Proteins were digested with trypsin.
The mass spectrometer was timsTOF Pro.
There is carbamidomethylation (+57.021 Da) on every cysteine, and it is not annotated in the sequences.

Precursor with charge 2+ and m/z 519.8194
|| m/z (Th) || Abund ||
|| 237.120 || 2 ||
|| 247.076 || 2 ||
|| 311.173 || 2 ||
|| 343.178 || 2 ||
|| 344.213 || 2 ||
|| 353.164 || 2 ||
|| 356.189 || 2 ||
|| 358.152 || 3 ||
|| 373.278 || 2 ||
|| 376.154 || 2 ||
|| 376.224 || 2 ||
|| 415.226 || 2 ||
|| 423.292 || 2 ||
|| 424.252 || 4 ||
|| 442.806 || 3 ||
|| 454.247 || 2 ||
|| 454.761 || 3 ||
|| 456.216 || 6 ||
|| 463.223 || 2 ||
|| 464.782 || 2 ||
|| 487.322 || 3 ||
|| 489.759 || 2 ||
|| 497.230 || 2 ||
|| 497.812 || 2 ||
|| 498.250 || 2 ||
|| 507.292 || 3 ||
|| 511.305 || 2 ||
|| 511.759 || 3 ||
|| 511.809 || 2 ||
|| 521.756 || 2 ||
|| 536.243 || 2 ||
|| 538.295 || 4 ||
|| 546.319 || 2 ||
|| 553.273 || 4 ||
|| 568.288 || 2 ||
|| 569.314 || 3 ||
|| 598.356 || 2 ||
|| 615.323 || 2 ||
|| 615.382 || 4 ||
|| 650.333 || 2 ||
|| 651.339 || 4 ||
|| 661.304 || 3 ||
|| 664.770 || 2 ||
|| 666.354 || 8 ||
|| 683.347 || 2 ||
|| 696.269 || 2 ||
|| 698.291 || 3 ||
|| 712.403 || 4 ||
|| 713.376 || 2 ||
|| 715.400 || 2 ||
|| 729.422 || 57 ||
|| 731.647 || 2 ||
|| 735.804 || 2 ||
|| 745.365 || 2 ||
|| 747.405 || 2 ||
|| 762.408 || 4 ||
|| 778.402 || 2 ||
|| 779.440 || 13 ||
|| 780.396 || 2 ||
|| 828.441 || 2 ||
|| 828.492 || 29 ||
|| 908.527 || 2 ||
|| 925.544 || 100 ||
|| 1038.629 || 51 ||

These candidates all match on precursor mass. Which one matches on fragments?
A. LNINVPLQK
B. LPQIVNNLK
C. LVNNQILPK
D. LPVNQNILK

D, which is LPVNQNILK. Matched b and y ions: 1 for A, 3 for B, 2 for C and 9 for D.

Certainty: high
Peak labels: 925.544 y8, 729.422 y6, 1038.629 p, 828.492 y7, 779.440 b7, 666.354 b6, 456.216 internal VNQN, 553.273 internal PVNQN, 615.382 y5, 762.408 b7-NH3, 712.403 y6-NH3, 424.252 b4, 454.761 y8-NH3^2, 487.322 y4, 356.189 internal QNI, 311.173 internal PVN, 598.356 y5-NH3, 908.527 y8-NH3, 373.278 y3, 511.305 p-NH3^2, 511.809 p-NH3^2 13C